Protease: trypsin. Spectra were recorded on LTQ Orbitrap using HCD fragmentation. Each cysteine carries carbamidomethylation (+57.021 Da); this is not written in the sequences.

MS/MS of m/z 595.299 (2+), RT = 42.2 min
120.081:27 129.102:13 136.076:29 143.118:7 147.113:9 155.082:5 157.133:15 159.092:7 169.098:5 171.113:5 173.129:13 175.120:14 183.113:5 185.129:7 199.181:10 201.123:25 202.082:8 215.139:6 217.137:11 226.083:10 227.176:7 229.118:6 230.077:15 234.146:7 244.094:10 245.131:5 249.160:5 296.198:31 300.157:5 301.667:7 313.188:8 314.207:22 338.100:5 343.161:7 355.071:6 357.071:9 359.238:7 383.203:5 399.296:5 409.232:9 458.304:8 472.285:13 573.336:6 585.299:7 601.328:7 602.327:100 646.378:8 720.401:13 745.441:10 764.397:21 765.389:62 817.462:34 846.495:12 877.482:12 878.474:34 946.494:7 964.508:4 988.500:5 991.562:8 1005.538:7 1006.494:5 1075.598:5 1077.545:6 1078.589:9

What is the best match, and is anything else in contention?
ENEPFDVALR - 0.99

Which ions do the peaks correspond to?
y1 (175.120); y3 (359.238); y4 (458.304); y5 (573.336); y6 (720.401); y7 (817.462); y7++ (409.232); y8 (946.494); b2 (244.094); b2-H2O (226.083); imm. F (120.081)

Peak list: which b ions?
b2.

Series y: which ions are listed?
y1, y3, y4, y5, y6, y7 and y8.

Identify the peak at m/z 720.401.
The signal at m/z 720.401 is annotated y6: the last 6 residues (FDVALR), charge 1+.